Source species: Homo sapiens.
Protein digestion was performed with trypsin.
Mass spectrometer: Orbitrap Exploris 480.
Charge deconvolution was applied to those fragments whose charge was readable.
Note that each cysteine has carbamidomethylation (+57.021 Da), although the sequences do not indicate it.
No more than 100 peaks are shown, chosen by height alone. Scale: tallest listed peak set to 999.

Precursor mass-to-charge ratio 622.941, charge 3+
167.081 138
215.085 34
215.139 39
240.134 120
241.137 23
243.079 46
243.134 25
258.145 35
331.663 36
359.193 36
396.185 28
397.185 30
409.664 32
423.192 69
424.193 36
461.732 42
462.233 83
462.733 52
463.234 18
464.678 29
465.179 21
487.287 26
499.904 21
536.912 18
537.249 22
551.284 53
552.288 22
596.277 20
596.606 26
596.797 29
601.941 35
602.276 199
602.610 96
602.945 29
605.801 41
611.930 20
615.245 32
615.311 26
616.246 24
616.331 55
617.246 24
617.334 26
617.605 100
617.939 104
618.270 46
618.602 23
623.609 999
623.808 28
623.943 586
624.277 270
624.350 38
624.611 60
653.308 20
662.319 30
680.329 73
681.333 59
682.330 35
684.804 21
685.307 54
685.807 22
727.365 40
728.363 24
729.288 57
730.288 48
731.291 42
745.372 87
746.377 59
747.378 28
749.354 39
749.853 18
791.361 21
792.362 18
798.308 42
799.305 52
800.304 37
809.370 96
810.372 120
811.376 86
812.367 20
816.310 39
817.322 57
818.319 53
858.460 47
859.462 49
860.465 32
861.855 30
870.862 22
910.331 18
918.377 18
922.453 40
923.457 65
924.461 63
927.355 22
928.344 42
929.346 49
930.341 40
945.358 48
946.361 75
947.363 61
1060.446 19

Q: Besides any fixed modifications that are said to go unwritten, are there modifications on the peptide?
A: Yes, it has cyclisation to pyroglutamate on the N-terminus and oxidation on M13.

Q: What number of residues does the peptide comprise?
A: It has 15 residues.

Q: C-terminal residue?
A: The residue is lysine (K).

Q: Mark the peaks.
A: y6+ 809.370; y6-CH4SO+ 745.372; y5+ 680.329; y3+ 423.192; y5+ 13C 681.333; y6-CH4SO+ 13C 746.377; b6+ 729.288; y5-CH4SO+ 616.331; y4+ 551.284; y7-CH4SO+ 13C 859.462; b8-NH3+ 13C 929.346; b8+ 945.358; b6+ 13C 730.288; y7-CH4SO+ 858.460; b2+ 243.079; y7++ 461.732; b6+ 13C2 731.291; b7-H2O+ 798.308; b8-NH3+ 928.344; b8-NH3+ 13C2 930.341; y7+ 922.453; b7+ 816.310; y3+ 13C 424.193; y3-CH4SO+ 359.193; y5-H2O++ 331.663; y5+ 13C2 682.330; y2-H2O+ 258.145; a2+ 215.085; b5+ 615.245; y7-CH4SO+ 13C2 860.465; y5-H2O+ 662.319; y6-CH4SO+ 13C2 747.378; y6-H2O++ 396.185; y5-CH4SO+ 13C 617.334; y4-CH4SO+ 487.287; b5+ 13C 616.246; b8-H2O+ 927.355; y4+ 13C 552.288; y6-H2O+ 791.361; y6-H2O+ 13C 792.362

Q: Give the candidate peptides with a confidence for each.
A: (pyro)-QMEKDNSELEEKM(ox)EK
Estimated confidence: confident, 99%
Runners-up: nothing close

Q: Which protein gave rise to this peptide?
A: DNA repair protein RAD50 (RAD50, Q92878), residues 281 to 295.

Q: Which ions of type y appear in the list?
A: y3, y4, y5, y6 and y7.

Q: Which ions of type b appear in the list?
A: b2, b5, b6, b7 and b8.